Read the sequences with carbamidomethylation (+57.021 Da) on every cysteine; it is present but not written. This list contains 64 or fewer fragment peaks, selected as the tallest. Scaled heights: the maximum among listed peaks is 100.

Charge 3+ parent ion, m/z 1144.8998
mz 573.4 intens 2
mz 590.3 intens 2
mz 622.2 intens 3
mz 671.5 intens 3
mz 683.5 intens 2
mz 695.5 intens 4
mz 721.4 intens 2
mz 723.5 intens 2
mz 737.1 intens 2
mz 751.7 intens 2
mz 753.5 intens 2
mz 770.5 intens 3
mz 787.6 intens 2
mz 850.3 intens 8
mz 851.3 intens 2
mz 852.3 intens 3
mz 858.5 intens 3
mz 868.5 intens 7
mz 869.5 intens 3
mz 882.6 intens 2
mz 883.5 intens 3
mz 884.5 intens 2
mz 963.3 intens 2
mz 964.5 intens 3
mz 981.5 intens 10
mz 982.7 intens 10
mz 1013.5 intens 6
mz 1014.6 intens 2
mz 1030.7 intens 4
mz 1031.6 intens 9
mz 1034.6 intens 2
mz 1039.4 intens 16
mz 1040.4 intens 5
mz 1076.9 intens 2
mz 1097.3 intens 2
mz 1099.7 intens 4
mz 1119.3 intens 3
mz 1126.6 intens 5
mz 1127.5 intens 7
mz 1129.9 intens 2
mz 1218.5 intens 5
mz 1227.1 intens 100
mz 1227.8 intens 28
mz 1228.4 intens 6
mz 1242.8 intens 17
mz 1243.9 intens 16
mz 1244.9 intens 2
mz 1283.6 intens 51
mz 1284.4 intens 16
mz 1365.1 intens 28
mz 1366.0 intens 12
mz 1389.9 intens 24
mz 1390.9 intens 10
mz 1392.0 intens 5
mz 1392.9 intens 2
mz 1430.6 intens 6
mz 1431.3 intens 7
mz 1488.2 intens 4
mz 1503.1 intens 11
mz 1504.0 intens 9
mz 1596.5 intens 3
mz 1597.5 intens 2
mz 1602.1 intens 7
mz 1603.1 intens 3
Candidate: IEESDMYLYPDLNTFVIFPWTAEKGKVAR
Match probability: 0.99
Chemical formula: C160H238N36O46S; Theoretical neutral mass: 3431.7112 Da; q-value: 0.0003; Protein's organism: Bacillus subtilis; Observed mass: 3431.678 Da; Residues whose order the peaks leave open: I1-M6, Y9-D11, N13-F15, P19-A22, E23-R29
Peak labels: 1227.1: y21++ | 1283.6: y22++ | 1365.1: y23++ | 1389.9: y12+ | 1242.8: y11+ | 1243.9: y11+ M+1 | 1039.4: y18++ | 1503.1: y13+ | 1390.9: y12+ M+1 | 982.7: y17++ | 981.5: b8+ | 1504.0: y13+ M+1 | 868.5: b7+ | 1602.1: y14+ | 1126.6: b9-H2O+ | 1603.1: y14+ M+1 | 869.5: b7+ M+1 | 787.6: y7+

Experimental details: This one is from Bacillus subtilis subsp. subtilis str. 168. The sample: strain: 168 trp+; material: cells (intracellular proteins); extract: Arg-C digest; method: LTQ Orbitrap Elite, CID. The fragmentation method was CID. Fragment tolerance: 0.5 m/z.